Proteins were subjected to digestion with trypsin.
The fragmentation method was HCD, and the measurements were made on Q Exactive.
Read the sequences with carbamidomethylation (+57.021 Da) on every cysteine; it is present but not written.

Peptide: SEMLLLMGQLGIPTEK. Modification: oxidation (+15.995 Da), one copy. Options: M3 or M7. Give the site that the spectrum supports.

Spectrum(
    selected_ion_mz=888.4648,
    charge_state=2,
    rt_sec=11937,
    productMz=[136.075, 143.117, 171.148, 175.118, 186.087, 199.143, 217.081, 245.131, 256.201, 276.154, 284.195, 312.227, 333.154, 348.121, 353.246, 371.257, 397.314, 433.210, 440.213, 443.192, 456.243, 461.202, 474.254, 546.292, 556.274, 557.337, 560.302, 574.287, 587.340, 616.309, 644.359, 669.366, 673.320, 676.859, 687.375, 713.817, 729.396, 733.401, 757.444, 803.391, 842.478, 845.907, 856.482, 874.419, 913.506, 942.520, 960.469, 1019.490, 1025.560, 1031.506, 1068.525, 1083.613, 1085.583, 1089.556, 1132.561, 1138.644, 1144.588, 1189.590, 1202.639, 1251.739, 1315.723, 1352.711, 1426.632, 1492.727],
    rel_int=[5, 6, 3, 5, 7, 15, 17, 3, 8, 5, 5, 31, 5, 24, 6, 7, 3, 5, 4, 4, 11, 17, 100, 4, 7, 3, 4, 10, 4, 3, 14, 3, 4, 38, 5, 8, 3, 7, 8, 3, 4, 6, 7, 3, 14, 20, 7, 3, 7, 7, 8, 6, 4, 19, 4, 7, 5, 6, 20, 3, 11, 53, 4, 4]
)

Site assignment: M7 (SEMLLLM[Oxidation]GQLGIPTEK). Judged by b3+ at 348.121, y10+ at 1089.556 and y11+ at 1202.639, the fit is to M7 and not to M3.

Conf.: confident, 99%
Labelled peaks: 276.154 [y2+], 474.254 [y4+], 587.340 [y5+], 644.359 [y6+], 757.444 [y7+], 942.520 [y9+], 1089.556 [y10+], 1202.639 [y11+], 1315.723 [y12+], 217.081 [b2+], 348.121 [b3+], 461.202 [b4+], 574.287 [b5+], 687.375 [b6+], 1019.490 [b9+], 1132.561 [b10+], 1189.590 [b11+], 456.243 [y4-H2O+], 1025.560 [y10-CH4SO+], 1138.644 [y11-CH4SO+], 443.192 [b4-H2O+], 556.274 [b5-H2O+], 669.366 [b6-H2O+], 433.210 [a4+], 546.292 [a5+], 186.087 [internal GQ], 245.131 [internal ML], 284.195 [internal LGI]
Probable co-eluting peptide: VVLLPGDGIGPEITAVAR, charge 2, m/z 889.01; its peaks: 175.118 [y1+], 199.143 [b2+], 312.227 [b3+], 856.482 [y8+], 913.506 [y9+], 1083.613 [y11+], 1352.711 [y14+]